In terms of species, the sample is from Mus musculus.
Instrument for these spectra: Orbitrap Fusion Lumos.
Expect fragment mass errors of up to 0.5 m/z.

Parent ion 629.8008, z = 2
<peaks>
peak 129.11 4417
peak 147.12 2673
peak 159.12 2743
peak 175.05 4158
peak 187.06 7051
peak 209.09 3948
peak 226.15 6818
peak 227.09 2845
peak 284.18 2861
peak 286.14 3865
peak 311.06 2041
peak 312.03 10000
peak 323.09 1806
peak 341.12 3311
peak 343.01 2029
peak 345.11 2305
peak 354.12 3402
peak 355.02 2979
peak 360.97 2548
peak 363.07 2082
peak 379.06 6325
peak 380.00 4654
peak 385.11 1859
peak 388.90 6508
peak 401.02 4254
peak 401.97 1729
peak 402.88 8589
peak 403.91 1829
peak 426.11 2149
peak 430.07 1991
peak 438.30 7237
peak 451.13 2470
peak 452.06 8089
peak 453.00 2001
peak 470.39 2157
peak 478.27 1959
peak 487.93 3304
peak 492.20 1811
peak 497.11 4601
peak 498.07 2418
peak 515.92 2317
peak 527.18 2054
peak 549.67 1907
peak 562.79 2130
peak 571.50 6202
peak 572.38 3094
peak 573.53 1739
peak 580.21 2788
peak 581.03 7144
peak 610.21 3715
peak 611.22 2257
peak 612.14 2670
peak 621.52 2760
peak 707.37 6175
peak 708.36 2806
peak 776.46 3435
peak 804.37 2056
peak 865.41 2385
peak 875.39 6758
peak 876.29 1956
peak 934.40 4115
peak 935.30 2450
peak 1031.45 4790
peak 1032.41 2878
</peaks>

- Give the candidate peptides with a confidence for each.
  GEVVS[Phospho]PLANHR (prob. 0.99)

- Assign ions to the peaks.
  312.03 y2, 581.03 prec-H3PO4(2+), 187.06 b2, 875.39 y8-H3PO4, 388.90 y7-H3PO4(2+), 707.37 y6, 497.11 y4, 175.05 y1, 286.14 b3, 610.21 y5, 776.46 y7-H3PO4, 354.12 y6(2+), 708.36 y6 isotope, 159.12 a2, 426.11 y3, 876.29 y8-H3PO4 isotope, 385.11 b4